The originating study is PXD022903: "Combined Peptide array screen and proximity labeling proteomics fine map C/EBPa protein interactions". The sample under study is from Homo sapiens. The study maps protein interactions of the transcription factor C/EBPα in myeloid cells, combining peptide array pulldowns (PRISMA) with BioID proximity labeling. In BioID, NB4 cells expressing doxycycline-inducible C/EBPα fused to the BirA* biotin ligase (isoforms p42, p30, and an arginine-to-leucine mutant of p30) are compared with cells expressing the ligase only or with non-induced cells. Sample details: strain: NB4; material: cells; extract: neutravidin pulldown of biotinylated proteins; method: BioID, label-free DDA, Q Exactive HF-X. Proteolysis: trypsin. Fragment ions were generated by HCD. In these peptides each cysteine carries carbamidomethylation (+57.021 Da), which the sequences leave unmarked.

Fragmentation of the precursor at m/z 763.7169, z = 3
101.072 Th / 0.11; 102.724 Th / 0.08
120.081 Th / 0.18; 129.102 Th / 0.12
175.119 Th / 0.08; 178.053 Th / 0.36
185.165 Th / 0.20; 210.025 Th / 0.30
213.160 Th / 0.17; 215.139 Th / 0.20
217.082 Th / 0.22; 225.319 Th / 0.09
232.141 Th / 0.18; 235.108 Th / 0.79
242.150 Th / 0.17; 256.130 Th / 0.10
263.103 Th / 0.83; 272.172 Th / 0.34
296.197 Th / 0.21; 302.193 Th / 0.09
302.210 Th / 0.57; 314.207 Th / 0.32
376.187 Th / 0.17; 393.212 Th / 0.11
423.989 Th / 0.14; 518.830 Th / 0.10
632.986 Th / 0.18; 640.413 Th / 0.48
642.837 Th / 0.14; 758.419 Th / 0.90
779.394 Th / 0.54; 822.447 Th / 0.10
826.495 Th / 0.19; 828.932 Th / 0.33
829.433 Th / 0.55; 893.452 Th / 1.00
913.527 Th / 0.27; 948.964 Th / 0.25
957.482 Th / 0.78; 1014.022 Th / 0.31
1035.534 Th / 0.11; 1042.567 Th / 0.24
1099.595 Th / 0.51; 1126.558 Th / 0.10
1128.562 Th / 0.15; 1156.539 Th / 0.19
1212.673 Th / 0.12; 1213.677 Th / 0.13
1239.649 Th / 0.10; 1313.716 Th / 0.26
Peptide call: DFLQEVCLRPSADPIFEPR (99%)
Calculated monoisotopic mass: 2288.1260 Da; Intensity explained: 54%; Protein: Bromodomain adjacent to zinc finger domain protein 2A (BAZ2A, Q9UIF9); Organism: Homo sapiens
Identified fragments: {"175.119": "y1", "272.172": "y2", "758.419": "y6", "1128.562": "y10", "642.837": "y11^2", "779.394": "y13^2", "828.932": "y14^2", "893.452": "y15^2", "957.482": "y16^2", "1014.022": "y17^2", "263.103": "b2", "376.187": "b3", "948.964": "y16-NH3^2", "235.108": "a2", "242.150": "internal LQ", "256.130": "internal PSA", "101.072": "Imm-Q", "120.081": "Imm-F", "829.433": "y14^2+i"}